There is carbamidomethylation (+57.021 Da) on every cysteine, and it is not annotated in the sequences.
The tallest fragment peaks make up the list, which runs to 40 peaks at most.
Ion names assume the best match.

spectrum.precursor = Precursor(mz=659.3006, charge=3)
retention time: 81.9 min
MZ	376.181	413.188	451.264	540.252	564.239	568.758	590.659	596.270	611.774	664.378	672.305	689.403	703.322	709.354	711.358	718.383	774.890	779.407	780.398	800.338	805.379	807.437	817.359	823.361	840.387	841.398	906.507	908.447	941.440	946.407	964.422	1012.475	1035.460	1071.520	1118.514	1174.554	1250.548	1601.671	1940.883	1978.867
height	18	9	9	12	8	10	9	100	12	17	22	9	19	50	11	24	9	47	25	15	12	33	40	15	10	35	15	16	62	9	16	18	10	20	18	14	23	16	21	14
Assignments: 376.181 (y3+), 596.270 (y5+), 709.354 (y6+), 840.387 (y7+), 941.440 (y8+), 1012.475 (y9+), 703.322 (b5+), 817.359 (b6+), 964.422 (b7+), 1035.460 (b8+), 568.758 (b9++), 823.361 (y7-NH3+), 413.188 (b3-NH3+), 800.338 (b6-NH3+), 946.407 (b7-H2O+), 1118.514 (b9-H2O+), 1250.548 (b10-NH3+)
Candidates:
1) KDWSWNFATMLGYDNK (90%)
PTMs: none
Calculated mass: 1974.8934 Da
Share of listed intensity explained: 52%
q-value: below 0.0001

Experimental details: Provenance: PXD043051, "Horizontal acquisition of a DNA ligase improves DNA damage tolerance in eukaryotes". The specimen is from Adineta vaga. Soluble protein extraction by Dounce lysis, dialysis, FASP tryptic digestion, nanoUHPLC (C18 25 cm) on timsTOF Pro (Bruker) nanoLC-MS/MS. Proteins were proteolysed with trypsin. MS instrument: timsTOF Pro.